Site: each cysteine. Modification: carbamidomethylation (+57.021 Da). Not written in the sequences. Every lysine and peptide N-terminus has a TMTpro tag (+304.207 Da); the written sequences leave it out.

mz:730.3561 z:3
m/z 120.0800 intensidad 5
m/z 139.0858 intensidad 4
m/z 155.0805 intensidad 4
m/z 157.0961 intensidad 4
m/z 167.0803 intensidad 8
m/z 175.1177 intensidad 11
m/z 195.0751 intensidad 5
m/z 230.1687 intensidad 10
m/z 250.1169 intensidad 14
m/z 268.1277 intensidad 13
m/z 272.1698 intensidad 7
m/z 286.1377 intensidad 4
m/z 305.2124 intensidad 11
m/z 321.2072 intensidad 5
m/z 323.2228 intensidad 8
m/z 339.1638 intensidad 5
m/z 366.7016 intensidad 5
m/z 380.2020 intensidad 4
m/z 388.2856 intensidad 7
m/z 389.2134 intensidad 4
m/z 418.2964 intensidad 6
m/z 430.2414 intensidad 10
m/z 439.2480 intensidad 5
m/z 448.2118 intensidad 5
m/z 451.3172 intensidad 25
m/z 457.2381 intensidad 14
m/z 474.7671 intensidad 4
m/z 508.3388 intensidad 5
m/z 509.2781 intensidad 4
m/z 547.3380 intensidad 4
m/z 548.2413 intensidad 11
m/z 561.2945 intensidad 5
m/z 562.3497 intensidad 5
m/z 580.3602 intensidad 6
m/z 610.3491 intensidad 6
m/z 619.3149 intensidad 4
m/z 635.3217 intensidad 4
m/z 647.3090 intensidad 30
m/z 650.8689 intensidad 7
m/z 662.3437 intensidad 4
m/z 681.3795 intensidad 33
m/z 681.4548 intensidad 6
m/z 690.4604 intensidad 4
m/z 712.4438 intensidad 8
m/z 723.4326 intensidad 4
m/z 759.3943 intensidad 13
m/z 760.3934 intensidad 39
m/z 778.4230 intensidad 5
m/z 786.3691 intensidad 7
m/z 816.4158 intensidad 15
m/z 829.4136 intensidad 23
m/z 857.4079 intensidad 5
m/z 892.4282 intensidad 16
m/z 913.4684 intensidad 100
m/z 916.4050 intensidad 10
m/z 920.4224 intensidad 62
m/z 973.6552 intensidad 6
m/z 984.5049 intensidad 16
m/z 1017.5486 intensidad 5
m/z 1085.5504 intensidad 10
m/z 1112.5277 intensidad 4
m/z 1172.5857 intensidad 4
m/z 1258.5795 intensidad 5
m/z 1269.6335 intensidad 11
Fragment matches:
  175.1177 y1
  448.2118 y4
  561.2945 y5
  662.3437 y6
  759.3943 y7
  380.2020 y7++
  816.4158 y8
  913.4684 y9
  457.2381 y9++
  984.5049 y10
  1085.5504 y11
  1172.5857 y12
  1269.6335 y13
  635.3217 y13++
  548.2413 b1
  647.3090 b2
  760.3934 b3
  920.4224 b4
  1258.5795 b8-H2O
  619.3149 a2
  892.4282 a4
  155.0805 internal PG
  268.1277 internal PST-H2O
  286.1377 internal PST
  305.2124 intact tag
Possible peptides:
* Y[+79.9663]VLCPSTAPGPTLSADR, secure
Modified residues: phosphorylation on Y1 | Elemental formula: C86[13C]7H151N22[15N]2O32PS | Theoretical neutral mass: 2188.0560 Da | Precursor mass error: -4.4 ppm | Intensity explained: 58% | Precursor neutral mass: 2188.046 Da | Order not fixed by the main ion series: S14-D16

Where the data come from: Experimental condition: fraction: 1. Enzyme used for proteolysis: trypsin. Precursor fragmentation: HCD.